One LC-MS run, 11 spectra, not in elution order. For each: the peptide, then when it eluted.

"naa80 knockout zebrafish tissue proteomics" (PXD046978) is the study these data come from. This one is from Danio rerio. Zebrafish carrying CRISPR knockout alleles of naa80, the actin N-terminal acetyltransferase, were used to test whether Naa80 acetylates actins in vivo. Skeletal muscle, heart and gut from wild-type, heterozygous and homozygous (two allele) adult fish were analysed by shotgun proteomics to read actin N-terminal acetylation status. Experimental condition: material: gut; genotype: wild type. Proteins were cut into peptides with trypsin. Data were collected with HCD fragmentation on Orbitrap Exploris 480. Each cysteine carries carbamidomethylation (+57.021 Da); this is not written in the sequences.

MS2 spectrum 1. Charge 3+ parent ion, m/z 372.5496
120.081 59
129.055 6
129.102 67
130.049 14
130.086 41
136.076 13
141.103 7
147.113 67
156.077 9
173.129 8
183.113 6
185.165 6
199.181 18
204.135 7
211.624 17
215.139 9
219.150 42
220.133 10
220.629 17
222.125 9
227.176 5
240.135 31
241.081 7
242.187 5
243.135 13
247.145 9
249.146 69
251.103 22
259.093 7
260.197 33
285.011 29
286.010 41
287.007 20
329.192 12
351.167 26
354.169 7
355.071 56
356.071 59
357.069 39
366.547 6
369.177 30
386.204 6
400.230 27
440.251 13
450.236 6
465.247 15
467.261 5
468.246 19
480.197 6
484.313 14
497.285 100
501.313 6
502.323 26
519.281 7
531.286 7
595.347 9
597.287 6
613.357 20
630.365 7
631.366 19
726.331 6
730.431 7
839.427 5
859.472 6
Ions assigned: 147.113 [y1]; 260.197 [y2]; 502.323 [y4]; 631.366 [y5]; 730.431 [y6]; 859.472 [y7]; 386.204 [b3]; 129.102 [y1-H2O]; 130.086 [y1-NH3]; 242.187 [y2-H2O]; 484.313 [y4-H2O]; 613.357 [y5-H2O]; 240.135 [b2-NH3]; 120.081 [b2-H2O²⁺]; 369.177 [b3-NH3]; 467.261 [b4-H2O]; 468.246 [b4-NH3]; 597.287 [b5-NH3]; 726.331 [b6-NH3]; 366.547 [parent-H2O³⁺]
Candidate: QKEVEELIK
P(correct): 0.99
RT: 33.3 min

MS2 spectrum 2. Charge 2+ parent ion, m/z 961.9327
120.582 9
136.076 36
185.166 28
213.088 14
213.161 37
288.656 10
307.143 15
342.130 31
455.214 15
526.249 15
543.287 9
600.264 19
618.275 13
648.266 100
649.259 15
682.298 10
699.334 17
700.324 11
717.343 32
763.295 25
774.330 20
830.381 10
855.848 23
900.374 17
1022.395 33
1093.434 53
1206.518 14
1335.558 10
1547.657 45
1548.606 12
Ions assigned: 307.143 [y2]; 648.266 [y5]; 763.295 [y6]; 1022.395 [y8]; 1093.434 [y9]; 1206.518 [y10]; 1335.558 [y11]; 1547.657 [y13]; 774.330 [y13²⁺]; 855.848 [y14²⁺]; 213.161 [b2]; 717.343 [b6]; 699.334 [b6-H2O]; 185.166 [a2]; 213.088 [internal-PD]; 342.130 [internal-PDE]; 455.214 [internal-PDEI]; 526.249 [internal-PDEIA]; 136.076 [imm Y]
Candidate: VLYPDEIACVDPDECK
P(correct): 0.99
RT: 96.6 min

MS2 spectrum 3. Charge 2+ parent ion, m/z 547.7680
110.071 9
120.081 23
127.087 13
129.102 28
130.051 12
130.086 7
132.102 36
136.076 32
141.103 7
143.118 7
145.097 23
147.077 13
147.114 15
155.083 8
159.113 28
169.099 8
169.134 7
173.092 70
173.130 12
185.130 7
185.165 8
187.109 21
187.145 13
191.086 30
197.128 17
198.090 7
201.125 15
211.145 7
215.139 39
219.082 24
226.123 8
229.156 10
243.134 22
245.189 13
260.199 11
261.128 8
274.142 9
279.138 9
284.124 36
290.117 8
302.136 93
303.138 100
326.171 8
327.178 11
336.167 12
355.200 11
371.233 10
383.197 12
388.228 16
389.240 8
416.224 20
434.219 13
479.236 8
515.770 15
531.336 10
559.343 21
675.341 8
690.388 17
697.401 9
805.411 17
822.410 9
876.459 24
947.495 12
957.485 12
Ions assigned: 147.114 [y1]; 260.199 [y2]; 389.240 [y3]; 559.343 [y5]; 690.388 [y6]; 805.411 [y7]; 876.459 [y8]; 947.495 [y9]; 219.082 [b2]; 290.117 [b3]; 129.102 [y1-H2O]; 130.086 [y1-NH3]; 371.233 [y3-H2O]; 155.083 [b2-CH4SO]; 191.086 [a2]; 515.770 [parent-CH4SO²⁺]
Candidate: M(ox)AADMGIELK
P(correct): 0.99
RT: 58.5 min

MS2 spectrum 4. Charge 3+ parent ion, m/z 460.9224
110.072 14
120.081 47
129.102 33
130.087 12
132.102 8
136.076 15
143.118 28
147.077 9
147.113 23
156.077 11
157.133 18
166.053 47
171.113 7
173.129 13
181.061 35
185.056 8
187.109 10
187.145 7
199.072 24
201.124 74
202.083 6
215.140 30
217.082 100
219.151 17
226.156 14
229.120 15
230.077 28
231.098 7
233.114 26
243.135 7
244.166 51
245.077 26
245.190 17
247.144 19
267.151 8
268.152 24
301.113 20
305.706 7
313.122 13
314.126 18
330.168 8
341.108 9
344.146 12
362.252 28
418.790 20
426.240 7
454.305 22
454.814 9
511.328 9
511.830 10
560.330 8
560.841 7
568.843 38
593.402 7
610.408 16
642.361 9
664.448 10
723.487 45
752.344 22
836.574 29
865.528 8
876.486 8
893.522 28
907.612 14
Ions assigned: 147.113 [y1]; 244.166 [y2]; 454.305 [y4]; 610.408 [y5]; 305.706 [y5²⁺]; 723.487 [y6]; 362.252 [y6²⁺]; 836.574 [y7]; 418.790 [y7²⁺]; 907.612 [y8]; 511.328 [y9²⁺]; 568.843 [y10²⁺]; 245.077 [b2]; 129.102 [y1-H2O]; 130.087 [y1-NH3]; 226.156 [y2-H2O]; 560.330 [y10-NH3²⁺]; 217.082 [a2]; 301.113 [internal-DNA]; 511.830 [y9²⁺ 13C]
Candidate: DEDNAIIRPLPK
P(correct): 0.99
RT: 53.7 min

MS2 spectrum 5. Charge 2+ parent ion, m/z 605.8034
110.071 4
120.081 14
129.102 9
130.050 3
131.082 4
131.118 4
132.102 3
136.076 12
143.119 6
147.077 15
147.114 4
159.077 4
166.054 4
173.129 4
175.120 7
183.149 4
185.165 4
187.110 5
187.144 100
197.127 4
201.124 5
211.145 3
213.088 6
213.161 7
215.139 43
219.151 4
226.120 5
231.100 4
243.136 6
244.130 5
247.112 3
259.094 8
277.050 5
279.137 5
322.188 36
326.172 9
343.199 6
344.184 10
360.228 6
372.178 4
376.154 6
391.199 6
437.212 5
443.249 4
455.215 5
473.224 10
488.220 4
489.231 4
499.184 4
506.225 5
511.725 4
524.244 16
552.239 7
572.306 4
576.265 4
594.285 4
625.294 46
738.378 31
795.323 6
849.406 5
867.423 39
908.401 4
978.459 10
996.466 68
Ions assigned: 175.120 [y1]; 322.188 [y2]; 437.212 [y3]; 524.244 [y4]; 625.294 [y5]; 738.378 [y6]; 867.423 [y7]; 996.466 [y8]; 215.139 [b2]; 344.184 [b3]; 473.224 [b4]; 849.406 [y7-H2O]; 978.459 [y8-H2O]; 197.127 [b2-H2O]; 326.172 [b3-H2O]; 455.215 [b4-H2O]; 187.144 [a2]; 231.100 [internal-EE-CO]; 243.136 [internal-LE]; 259.094 [internal-EE]; 372.178 [internal-LEE]; 120.081 [imm F]
Candidate: TLEEITSDFR
P(correct): 0.99
RT: 83.0 min

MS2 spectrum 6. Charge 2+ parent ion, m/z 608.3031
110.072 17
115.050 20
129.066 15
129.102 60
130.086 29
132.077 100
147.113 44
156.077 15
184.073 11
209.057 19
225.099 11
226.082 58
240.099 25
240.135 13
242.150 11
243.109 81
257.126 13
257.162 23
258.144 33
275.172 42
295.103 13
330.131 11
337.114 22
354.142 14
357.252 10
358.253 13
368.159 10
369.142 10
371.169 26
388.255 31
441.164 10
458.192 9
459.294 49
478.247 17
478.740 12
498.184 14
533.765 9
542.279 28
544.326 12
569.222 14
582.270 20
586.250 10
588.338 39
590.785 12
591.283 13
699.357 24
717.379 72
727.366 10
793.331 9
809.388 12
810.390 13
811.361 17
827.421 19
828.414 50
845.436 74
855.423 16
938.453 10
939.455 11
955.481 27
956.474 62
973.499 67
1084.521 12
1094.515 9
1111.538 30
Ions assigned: 147.113 [y1]; 275.172 [y2]; 388.255 [y3]; 459.294 [y4]; 588.338 [y5]; 717.379 [y6]; 845.436 [y7]; 973.499 [y8]; 243.109 [b2]; 371.169 [b3]; 129.102 [y1-H2O]; 130.086 [y1-NH3]; 257.162 [y2-H2O]; 258.144 [y2-NH3]; 827.421 [y7-H2O]; 828.414 [y7-NH3]; 955.481 [y8-H2O]; 956.474 [y8-NH3]; 478.247 [y8-H2O²⁺]; 478.740 [y8-NH3²⁺]; 1084.521 [y9-NH3]; 542.279 [y9-H2O²⁺]; 225.099 [b2-H2O]; 226.082 [b2-NH3]; 354.142 [b3-NH3]; 242.150 [internal-LQ]; 257.126 [internal-QQ]; 330.131 [internal-EEA]; 458.192 [internal-QEEA]
Candidate: NQQQEEALQK
P(correct): 0.99
RT: 22.8 min

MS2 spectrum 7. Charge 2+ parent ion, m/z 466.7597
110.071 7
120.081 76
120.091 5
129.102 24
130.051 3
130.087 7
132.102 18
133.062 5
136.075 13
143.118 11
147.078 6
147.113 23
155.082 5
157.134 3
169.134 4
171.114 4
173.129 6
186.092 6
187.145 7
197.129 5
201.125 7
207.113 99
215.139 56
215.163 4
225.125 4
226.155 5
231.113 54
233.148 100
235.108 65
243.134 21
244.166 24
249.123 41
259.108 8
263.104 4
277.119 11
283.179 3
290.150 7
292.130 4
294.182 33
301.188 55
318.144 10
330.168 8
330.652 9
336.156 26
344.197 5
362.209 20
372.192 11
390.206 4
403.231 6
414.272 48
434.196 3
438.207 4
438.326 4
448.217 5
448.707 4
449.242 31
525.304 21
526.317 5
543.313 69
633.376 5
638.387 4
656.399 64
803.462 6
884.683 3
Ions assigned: 147.113 [y1]; 244.166 [y2]; 301.188 [y3]; 414.272 [y4]; 543.313 [y5]; 656.399 [y6]; 803.462 [y7]; 277.119 [b2]; 390.206 [b3]; 129.102 [y1-H2O]; 130.087 [y1-NH3]; 226.155 [y2-H2O]; 283.179 [y3-H2O]; 525.304 [y5-H2O]; 638.387 [y6-H2O]; 259.108 [b2-H2O]; 372.192 [b3-H2O]; 249.123 [a2]; 362.209 [a3]; 143.118 [internal-LG-CO]; 155.082 [internal-GP]; 171.114 [internal-LG]; 215.139 [internal-LE-CO]; 225.125 [internal-LE-H2O]; 243.134 [internal-LE]; 120.081 [imm F]
Candidate: EFLELGPK
P(correct): 0.99
RT: 76.8 min

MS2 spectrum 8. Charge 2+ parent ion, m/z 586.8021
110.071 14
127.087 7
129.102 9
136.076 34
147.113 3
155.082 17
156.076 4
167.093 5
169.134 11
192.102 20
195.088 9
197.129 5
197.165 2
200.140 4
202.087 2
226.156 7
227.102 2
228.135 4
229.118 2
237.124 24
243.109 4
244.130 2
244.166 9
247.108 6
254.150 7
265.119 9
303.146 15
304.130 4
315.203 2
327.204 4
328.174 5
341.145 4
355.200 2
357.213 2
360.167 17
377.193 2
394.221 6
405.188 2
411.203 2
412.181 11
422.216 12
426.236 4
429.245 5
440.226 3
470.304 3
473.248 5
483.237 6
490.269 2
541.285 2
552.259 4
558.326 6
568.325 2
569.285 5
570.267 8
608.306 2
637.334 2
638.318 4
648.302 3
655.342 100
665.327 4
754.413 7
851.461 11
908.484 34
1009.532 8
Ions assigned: 147.113 [y1]; 244.166 [y2]; 315.203 [y3]; 429.245 [y4]; 655.342 [y6]; 328.174 [y6²⁺]; 754.413 [y7]; 851.461 [y8]; 426.236 [y8²⁺]; 908.484 [y9]; 1009.532 [y10]; 265.119 [b2]; 129.102 [y1-H2O]; 226.156 [y2-H2O]; 637.334 [y6-H2O]; 638.318 [y6-NH3]; 247.108 [b2-H2O]; 304.130 [b3-H2O]; 237.124 [a2]; 127.087 [internal-GP-CO]; 155.082 [internal-GP]; 169.134 [internal-PV-CO]; 197.129 [internal-PV]; 227.102 [internal-PE]; 254.150 [internal-GPV]; 341.145 [internal-PEN]; 355.200 [internal-TGPV]; 412.181 [internal-PENA]; 608.306 [internal-PVPENA]; 136.076 [imm Y]
Candidate: YTGPVPENAPK
P(correct): 0.99
RT: 33.1 min

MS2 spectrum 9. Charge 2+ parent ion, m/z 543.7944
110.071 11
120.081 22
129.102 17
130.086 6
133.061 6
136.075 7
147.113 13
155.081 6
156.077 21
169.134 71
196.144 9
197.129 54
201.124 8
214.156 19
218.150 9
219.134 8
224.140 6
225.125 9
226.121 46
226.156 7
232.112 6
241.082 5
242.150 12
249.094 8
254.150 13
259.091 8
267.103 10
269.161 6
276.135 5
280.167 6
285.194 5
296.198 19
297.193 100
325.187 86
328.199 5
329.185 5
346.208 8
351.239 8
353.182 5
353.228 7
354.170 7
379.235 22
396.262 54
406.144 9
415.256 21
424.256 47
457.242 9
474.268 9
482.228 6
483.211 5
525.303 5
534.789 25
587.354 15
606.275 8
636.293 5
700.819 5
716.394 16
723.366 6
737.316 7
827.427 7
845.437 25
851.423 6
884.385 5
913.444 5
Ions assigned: 147.113 [y1]; 218.150 [y2]; 346.208 [y3]; 474.268 [y4]; 587.354 [y5]; 716.394 [y6]; 845.437 [y7]; 242.150 [b2]; 129.102 [y1-H2O]; 130.086 [y1-NH3]; 201.124 [y2-NH3]; 328.199 [y3-H2O]; 329.185 [y3-NH3]; 457.242 [y4-NH3]; 827.427 [y7-H2O]; 224.140 [b2-H2O]; 225.125 [b2-NH3]; 353.182 [b3-H2O]; 354.170 [b3-NH3]; 482.228 [b4-H2O]; 483.211 [b4-NH3]; 723.366 [b6-H2O]; 851.423 [b7-H2O]; 214.156 [a2]; 534.789 [parent-H2O²⁺]
Candidate: QLEELQQAK
P(correct): 0.99
RT: 31.9 min

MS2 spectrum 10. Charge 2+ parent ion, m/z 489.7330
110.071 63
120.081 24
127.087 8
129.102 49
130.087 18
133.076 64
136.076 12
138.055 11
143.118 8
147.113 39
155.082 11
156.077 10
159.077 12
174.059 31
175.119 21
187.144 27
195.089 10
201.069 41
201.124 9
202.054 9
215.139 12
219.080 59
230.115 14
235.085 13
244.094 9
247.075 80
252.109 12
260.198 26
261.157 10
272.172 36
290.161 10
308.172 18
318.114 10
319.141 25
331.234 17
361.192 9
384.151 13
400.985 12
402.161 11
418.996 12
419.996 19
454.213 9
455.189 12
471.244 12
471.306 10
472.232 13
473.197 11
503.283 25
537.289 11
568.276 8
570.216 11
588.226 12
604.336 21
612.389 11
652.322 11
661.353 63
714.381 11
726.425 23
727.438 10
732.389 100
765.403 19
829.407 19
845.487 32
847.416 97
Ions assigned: 147.113 [y1]; 260.198 [y2]; 331.234 [y3]; 503.283 [y5]; 604.336 [y6]; 661.353 [y7]; 732.389 [y8]; 847.416 [y9]; 247.075 [b2]; 318.114 [b3]; 129.102 [y1-H2O]; 130.087 [y1-NH3]; 714.381 [y8-H2O]; 829.407 [y9-H2O]; 219.080 [a2]; 159.077 [internal-GT]; 230.115 [internal-AGT]; 244.094 [internal-DAG]
Candidate: MDAGTGDAIK
P(correct): 0.99
RT: 27.8 min

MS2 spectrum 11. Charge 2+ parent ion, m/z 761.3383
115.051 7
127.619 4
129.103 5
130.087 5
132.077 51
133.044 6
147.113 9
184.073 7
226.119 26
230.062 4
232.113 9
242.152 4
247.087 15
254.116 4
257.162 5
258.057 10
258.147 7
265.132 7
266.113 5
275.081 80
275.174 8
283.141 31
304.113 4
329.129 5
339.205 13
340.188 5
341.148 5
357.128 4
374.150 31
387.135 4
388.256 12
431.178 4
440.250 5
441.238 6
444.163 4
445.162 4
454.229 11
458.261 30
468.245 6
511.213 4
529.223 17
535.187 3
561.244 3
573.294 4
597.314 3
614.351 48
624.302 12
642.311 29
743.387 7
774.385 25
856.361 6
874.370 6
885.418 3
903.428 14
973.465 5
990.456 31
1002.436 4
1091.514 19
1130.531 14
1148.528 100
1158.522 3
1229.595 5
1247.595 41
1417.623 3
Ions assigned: 147.113 [y1]; 275.174 [y2]; 388.256 [y3]; 614.351 [y5]; 774.385 [y6]; 903.428 [y7]; 990.456 [y8]; 1091.514 [y9]; 1148.528 [y10]; 1247.595 [y11]; 624.302 [y11²⁺]; 275.081 [b2]; 374.150 [b3]; 129.103 [y1-H2O]; 130.087 [y1-NH3]; 257.162 [y2-H2O]; 258.147 [y2-NH3]; 885.418 [y7-H2O]; 1229.595 [y11-H2O]; 258.057 [b2-NH3]; 357.128 [b3-NH3]; 247.087 [a2]; 242.152 [internal-LQ]; 340.188 [internal-PEL]; 387.135 [internal-ECP]; 468.245 [internal-PELQ]; 133.044 [imm C(cam)]
Candidate: NCVGTSECPELQK
P(correct): 0.99
RT: 32.9 min